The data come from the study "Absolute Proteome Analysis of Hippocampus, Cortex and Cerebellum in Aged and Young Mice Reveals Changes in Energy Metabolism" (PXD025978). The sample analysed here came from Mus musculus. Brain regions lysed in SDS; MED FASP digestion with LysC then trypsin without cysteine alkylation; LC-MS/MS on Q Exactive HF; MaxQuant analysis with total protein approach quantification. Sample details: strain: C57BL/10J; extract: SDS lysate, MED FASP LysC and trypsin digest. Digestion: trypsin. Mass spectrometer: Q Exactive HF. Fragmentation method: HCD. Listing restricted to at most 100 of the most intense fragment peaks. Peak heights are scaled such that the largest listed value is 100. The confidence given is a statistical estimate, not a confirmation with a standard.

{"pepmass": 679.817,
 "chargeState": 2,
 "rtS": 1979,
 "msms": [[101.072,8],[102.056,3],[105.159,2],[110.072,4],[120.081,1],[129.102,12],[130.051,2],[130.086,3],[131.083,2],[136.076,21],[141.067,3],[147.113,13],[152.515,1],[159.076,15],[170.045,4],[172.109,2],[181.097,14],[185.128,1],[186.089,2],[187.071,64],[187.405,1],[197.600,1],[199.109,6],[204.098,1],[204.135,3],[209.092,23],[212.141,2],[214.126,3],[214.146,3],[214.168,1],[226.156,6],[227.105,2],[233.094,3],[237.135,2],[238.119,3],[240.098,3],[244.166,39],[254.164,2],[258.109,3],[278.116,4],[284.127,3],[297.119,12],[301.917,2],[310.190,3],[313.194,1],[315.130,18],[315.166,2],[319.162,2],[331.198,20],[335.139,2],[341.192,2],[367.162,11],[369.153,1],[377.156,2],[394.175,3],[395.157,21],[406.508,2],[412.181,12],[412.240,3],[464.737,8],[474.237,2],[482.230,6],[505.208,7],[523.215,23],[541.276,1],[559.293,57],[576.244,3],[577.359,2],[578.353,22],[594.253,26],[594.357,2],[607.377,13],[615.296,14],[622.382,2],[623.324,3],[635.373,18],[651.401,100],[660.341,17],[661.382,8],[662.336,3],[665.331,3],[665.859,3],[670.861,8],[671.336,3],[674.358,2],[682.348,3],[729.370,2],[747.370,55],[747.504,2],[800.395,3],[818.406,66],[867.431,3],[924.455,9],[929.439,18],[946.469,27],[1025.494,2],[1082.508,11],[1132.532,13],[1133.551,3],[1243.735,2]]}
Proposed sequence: EPGEQASTPMSPK, near certain, 99%
Mods: none | Elemental formula: C56H91N15O22S | Theoretical neutral mass: 1357.6184 Da | Matched intensity: 63% | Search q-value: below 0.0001 | From protein: Huntingtin (Htt, P42859) | Location: 1169-1181 | Species: Mus musculus | Neutral mass: 1357.619 Da | Order not fixed by the main ion series: P9-M10
Ions assigned: 101.072: immonium Q | 102.056: a1+ | 129.102: y1-H2O+ | 130.086: y1-NH3+ | 131.083: AS-CO internal | 141.067: AS-H2O internal | 147.113: y1+ | 159.076: AS internal | 187.071: GE internal | 199.109: a2+ | 209.092: b2-H2O+ | 226.156: y2-H2O+ | 227.105: b2+ | 240.098: EQ-H2O internal | 244.166: y2+ | 258.109: EQ internal | 284.127: b3+ | 297.119: GEQ-H2O internal | 315.130: GEQ internal | 331.198: y3+ | 395.157: b4-H2O+ | 412.181: PGEQ internal | 464.737: y9-H2O++ | 523.215: b5-H2O+ | 541.276: y5-H2O+ | 559.293: y5+ | 594.253: b6-H2O+ | 615.296: y12++ | 660.341: y6+ | 729.370: y7-H2O+ | 747.370: y7+ | 800.395: y8-H2O+ | 818.406: y8+ | 929.439: y9-NH3+ | 946.469: y9+ | 1132.532: y11+